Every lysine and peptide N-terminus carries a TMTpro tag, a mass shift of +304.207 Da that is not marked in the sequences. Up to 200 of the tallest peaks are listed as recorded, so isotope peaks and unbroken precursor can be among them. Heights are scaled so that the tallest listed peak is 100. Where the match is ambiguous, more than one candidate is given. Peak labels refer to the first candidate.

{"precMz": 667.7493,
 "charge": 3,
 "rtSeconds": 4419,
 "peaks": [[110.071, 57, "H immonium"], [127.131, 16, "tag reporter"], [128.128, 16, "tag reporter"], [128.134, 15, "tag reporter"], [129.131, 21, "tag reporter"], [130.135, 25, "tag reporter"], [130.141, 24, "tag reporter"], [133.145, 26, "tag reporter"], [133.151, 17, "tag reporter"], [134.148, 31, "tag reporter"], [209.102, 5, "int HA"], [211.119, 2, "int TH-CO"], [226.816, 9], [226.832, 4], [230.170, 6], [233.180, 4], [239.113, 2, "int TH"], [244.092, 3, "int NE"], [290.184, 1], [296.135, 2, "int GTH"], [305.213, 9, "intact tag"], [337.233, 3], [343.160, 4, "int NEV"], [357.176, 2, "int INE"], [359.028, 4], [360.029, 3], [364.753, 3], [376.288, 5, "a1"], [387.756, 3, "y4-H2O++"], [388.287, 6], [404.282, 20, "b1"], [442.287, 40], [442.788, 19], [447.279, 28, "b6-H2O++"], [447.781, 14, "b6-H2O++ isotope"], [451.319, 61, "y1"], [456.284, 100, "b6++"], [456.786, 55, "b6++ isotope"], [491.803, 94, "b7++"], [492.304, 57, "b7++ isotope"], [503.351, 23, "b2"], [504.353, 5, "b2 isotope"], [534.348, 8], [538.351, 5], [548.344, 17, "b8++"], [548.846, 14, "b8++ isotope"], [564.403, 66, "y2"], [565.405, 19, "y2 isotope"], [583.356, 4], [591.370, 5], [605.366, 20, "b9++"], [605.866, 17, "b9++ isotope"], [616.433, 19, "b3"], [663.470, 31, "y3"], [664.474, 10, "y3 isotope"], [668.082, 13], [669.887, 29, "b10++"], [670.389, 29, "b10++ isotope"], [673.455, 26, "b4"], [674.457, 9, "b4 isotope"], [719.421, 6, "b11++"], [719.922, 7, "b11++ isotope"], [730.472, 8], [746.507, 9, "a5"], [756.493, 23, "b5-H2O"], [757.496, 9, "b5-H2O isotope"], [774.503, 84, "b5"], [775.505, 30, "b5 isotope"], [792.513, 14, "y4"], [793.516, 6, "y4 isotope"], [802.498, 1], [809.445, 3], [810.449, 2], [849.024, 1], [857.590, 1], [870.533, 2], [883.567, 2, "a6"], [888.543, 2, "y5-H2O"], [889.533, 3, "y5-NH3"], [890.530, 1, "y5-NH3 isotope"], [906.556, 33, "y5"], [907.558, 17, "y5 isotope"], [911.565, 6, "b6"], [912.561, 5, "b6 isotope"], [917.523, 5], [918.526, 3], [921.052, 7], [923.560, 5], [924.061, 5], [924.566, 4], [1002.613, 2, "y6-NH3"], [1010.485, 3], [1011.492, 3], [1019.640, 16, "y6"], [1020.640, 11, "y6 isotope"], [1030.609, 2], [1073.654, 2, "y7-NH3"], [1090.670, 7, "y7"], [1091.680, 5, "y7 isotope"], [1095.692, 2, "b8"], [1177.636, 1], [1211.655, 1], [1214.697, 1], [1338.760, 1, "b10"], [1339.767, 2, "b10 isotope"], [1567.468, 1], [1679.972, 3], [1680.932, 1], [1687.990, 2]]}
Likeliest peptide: VVIGTHAINEVLK
Conf.: 99%
Other candidates: none found
Formula: C79[13C]14H159N19[15N]4O24 | Error: -0.9 ppm | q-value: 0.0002 | From protein: RNA methyltransferase, TrmH family, group (Bd2995, Q6MIZ9) | Neutral mass: 2000.226 Da | Order not fixed by the main ion series: none

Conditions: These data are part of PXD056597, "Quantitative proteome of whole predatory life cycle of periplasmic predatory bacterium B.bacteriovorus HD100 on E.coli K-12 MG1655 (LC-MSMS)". This sample is of Bdellovibrio bacteriovorus HD100 origin. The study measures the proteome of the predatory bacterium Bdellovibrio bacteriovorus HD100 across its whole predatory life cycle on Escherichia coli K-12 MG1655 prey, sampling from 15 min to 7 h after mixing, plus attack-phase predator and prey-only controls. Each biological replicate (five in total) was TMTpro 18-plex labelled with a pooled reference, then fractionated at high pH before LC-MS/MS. Conditions of this sample: strain: HD100 and K-12 MG1655; material: cell pellet; genotype: wild type; medium: Ca/HEPES buffer. The protein sample was treated with trypsin for digestion. MS instrument: Orbitrap Fusion Lumos.